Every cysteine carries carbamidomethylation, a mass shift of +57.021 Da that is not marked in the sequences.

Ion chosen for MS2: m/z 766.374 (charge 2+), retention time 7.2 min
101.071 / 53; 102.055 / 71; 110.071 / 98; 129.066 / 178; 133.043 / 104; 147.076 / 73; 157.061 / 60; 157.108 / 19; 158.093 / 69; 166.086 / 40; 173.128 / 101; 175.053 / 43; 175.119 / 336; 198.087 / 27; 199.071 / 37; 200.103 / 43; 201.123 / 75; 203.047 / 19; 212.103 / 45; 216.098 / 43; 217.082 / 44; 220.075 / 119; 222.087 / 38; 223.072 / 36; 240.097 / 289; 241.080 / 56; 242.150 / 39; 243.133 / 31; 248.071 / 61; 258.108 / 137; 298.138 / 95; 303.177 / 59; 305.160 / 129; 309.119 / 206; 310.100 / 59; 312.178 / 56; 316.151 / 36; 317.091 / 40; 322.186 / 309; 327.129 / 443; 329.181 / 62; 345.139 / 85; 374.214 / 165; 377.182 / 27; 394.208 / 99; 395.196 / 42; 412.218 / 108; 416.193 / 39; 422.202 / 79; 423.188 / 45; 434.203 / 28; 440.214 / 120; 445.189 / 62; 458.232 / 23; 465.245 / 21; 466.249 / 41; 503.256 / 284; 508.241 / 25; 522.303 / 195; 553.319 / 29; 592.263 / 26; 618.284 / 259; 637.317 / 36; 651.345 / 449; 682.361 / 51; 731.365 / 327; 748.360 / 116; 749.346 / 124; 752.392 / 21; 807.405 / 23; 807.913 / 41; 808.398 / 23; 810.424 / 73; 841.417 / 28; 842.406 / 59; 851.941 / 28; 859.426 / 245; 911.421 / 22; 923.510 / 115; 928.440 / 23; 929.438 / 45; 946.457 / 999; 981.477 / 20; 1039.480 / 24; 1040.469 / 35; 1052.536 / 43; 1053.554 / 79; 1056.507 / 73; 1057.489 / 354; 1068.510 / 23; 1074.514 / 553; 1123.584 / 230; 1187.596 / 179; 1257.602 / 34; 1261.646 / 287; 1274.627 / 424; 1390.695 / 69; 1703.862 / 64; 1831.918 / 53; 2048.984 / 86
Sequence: EQSLQSQLDEAQR
P(correct): 99%
PTMs: none
Calculated mass: 1530.7274 Da
Explained intensity: 55%
Backbone bonds with an ion: 11 of 12
Precursor neutral mass: 1530.733 Da
Peak identities: immonium Q = 101.07 | a1 = 102.06 | y1-H2O = 157.11 | y1-NH3 = 158.09 | SL-CO internal = 173.13 | y1 = 175.12 | QS-H2O internal = 198.09 | AQ internal = 200.10 | SL internal = 201.12 | QS internal = 216.10 | b2-H2O = 240.10 | b2-NH3 = 241.08 | LQ internal = 242.15 | b2 = 258.11 | y2 = 303.18 | b3-H2O = 327.13 | QSL internal = 329.18 | b3 = 345.14 | y3 = 374.21 | b4-H2O = 440.21 | y4 = 503.26 | y5 = 618.28 | y6 = 731.37 | y7-H2O = 841.42 | y7-NH3 = 842.41 | y7 = 859.43 | y8-H2O = 928.44 | y8-NH3 = 929.44 | y8 = 946.46 | y9-H2O = 1056.51 | y9-NH3 = 1057.49 | y9 = 1074.51 | y10 = 1187.60 | y11-NH3 = 1257.60 | y11 = 1274.63

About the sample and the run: The sample: material: cells. enzyme=trypsin. The peptides were measured on Orbitrap Fusion Lumos.